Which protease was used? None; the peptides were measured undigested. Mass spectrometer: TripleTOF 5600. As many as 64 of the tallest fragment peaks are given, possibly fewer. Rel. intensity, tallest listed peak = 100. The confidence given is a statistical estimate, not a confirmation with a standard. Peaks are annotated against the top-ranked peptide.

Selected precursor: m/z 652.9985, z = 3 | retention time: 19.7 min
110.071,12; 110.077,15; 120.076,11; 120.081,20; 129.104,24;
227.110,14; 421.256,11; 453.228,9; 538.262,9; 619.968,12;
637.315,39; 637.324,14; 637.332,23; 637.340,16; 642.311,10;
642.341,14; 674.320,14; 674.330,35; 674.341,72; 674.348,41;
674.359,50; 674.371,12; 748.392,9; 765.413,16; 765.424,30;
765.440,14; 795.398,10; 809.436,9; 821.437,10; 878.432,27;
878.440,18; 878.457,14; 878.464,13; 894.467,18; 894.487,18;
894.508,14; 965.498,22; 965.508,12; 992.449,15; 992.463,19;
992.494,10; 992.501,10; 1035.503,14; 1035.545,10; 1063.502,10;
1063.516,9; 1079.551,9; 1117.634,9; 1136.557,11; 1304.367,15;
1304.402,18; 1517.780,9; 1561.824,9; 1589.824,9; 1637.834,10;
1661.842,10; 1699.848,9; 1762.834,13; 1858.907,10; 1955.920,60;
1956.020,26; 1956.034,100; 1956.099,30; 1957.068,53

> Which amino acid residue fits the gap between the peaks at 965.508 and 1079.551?
The gap equals 114.043 and corresponds to asparagine (N), which has a residue mass of 114.043.

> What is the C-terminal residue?
Valine, V.

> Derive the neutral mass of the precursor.
1955.974 Da, which is the difference m/z − 1.00728 multiplied by 3.

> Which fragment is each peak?
immonium F = 120.081, b2-NH3 = 227.110, y3 = 421.256, y5 = 637.332, b6 = 674.348, y6-NH3 = 748.392, y6 = 765.424, b8 = 878.440, y7 = 894.467, y8 = 965.508, b9 = 992.494, b10 = 1063.516, y9 = 1079.551, y10 = 1136.557

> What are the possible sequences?
* SRLTTDFGNAEKTDRFV | very high

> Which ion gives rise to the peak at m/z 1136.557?
The identity of the m/z 1136.557 peak is y10: the last 10 residues (GNAEKTDRFV), charge 1+.

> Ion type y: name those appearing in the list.
y3, y5, y6, y7, y8, y9 and y10.